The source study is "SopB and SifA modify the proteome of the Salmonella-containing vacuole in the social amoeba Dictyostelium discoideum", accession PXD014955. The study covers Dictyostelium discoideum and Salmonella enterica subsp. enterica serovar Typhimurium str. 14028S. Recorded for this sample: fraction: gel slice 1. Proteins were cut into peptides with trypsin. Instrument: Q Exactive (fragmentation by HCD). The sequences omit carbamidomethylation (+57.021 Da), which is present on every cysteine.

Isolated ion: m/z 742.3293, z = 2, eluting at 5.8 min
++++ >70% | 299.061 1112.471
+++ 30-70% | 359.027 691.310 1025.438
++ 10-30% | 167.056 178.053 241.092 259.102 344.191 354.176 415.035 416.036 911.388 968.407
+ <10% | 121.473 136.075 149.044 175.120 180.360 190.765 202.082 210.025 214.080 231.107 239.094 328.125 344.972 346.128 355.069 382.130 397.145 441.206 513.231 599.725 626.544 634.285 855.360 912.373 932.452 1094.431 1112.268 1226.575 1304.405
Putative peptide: GGGSISGGGYGSGGGSGGR (probable)
Mods: none
Elemental formula: C57H90N22O25
Explained intensity: 50%
Cleavages seen: 8 of 18
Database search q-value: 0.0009
Precursor neutral mass: 1482.644 Da
Fragment matches: y1 175.120, y8 634.285, y9 691.310, y11 911.388, y12 968.407, y13 1025.438, y13++ 513.231, y14 1112.471, b4 259.102, b4-H2O 241.092, b5-H2O 354.176, b6-H2O 441.206, a4 231.107, internal GGS 202.082, Imm-Y 136.075